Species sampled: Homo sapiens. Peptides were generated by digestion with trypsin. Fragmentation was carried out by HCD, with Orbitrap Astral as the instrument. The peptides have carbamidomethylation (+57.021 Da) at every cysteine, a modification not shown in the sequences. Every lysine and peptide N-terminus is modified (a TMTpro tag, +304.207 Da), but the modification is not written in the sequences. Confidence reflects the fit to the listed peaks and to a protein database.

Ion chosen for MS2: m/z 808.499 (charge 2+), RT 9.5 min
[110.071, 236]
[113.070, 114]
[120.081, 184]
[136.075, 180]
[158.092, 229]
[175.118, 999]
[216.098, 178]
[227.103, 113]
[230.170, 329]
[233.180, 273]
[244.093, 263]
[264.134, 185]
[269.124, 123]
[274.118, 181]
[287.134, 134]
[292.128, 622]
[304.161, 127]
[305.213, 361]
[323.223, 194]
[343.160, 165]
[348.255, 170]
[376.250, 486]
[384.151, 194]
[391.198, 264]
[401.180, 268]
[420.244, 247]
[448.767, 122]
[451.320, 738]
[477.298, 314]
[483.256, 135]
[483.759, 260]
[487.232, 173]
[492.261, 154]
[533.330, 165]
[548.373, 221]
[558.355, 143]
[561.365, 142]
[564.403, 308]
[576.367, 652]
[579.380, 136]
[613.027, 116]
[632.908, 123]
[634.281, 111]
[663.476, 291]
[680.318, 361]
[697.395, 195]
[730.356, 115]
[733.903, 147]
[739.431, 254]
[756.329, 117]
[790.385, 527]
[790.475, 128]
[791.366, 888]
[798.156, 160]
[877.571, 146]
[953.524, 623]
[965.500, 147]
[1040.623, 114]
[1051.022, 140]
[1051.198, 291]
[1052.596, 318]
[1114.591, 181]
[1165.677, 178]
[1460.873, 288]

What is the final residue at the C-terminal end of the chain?
Lysine [K].

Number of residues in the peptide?
The peptide has 9 residues.

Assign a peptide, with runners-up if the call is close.
ATVYVDVLK - 99%

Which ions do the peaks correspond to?
451.320 [y_1] | 576.367 [b_3] | 953.524 [b_6] | 376.250 [b_1] | 305.213 [whole tag] | 1052.596 [b_7] | 477.298 [b_2] | 564.403 [y_2] | 663.476 [y_3] | 739.431 [b_4] | 548.373 [a_3] | 136.075 [imm. Y] | 1165.677 [b_8] | 348.255 [a_1] | 877.571 [y_5] | 558.355 [b_3-H2O] | 1040.623 [y_6]

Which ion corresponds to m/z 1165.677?
The ion b_8 gives the peak at m/z 1165.677; it corresponds to the first 8 residues (ATVYVDVL), charge 1+.

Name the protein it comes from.
Apolipoprotein A-I (APOA1, P02647), residues 39 to 47.

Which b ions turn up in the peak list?
b1, b2, b3, b4, b6, b7 and b8.

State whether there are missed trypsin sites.
None.